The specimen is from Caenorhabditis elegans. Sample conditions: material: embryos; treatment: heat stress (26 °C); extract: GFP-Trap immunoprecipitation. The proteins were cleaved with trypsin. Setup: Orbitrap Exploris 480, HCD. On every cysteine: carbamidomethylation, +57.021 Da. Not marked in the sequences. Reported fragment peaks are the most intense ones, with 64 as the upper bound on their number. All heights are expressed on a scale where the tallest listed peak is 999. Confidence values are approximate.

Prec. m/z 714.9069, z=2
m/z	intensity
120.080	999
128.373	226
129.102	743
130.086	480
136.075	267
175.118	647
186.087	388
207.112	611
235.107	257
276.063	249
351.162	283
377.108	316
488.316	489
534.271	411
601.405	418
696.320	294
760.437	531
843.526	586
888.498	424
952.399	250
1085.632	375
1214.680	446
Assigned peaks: y(1) 175.118; y(7) 843.526; y(4) 488.316; y(10) 1214.680; y(5) 601.405; y(9) 1085.632
Top hit: ITENQEILTVLR (almost certain)
Modified residues: none
Elemental formula: C62H109N17O21
Theoretical neutral mass: 1427.7984 Da
Share of listed intensity explained: 31%
Bond coverage: 6 of 11
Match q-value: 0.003
Protein match: Nucleolar protein 6 (nol-6, Q95XY4)
Location: 274-285
Taxon: Caenorhabditis elegans
Measured neutral mass: 1427.799 Da
Residues whose order the peaks leave open: I1-T2, N4-Q5, E6-I7, T9-L11